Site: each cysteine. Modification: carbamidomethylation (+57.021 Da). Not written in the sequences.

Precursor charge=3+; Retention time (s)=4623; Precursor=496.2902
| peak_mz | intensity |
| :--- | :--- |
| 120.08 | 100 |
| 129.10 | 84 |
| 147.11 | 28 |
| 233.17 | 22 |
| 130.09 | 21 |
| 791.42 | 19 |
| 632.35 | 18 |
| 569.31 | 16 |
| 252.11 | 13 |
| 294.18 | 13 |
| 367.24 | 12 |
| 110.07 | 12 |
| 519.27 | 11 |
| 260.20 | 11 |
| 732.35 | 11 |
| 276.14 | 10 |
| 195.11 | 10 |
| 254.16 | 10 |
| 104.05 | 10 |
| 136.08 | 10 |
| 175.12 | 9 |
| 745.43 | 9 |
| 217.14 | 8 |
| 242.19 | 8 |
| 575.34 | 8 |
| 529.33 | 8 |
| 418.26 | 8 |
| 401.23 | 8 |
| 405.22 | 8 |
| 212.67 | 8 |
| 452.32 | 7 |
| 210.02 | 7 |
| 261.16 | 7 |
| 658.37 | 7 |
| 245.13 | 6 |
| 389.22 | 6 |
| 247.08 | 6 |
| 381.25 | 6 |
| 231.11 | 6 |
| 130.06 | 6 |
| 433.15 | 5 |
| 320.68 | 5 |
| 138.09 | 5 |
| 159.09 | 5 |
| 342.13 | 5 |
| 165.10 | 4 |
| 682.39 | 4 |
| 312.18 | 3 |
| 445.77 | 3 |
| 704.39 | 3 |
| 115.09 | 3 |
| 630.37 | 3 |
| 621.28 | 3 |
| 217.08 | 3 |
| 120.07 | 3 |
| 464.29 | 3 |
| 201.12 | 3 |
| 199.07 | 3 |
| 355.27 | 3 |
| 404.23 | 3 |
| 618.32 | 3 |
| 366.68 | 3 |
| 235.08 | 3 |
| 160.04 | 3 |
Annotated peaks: y1 +K at 147.11, y2 +L at 260.20, y5 +DTV at 575.34, y6 +E at 704.39, y7 +S at 791.42, b2 +LK at 242.19, b3 +L at 355.27, b4 +P at 452.32, y1-H2O at 129.10, y1-NH3 at 130.09, internal-SEDT at 433.15, immonium F at 120.08
Top candidate: LKLPPFSEDTVLK
Assignment confidence: almost certain, 99%
Modifications: none; Matched intensity: 44%; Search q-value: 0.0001; Neutral mass: 1485.849 Da
Probably co-isolated: RPFKEFLFQFK, 3+, precursor 496.28. Ions: b2 at 254.16, y2 at 294.18, b3 at 401.23, b4 at 529.33, y4 at 569.31, b5 at 658.37, y5 at 682.39

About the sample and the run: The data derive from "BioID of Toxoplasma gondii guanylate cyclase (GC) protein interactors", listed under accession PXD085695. Sample from Toxoplasma gondii RH. Sample details: strain: RH; material: tachyzoites (purified from human foreskin fibroblasts); treatment: biotin 160 µM; time: 18 h; medium: D10 medium on human foreskin fibroblasts; extract: streptavidin pull-down of biotinylated proteins, on-bead trypsin digest. Proteolytic enzyme: trypsin. The measurements were made on Q Exactive.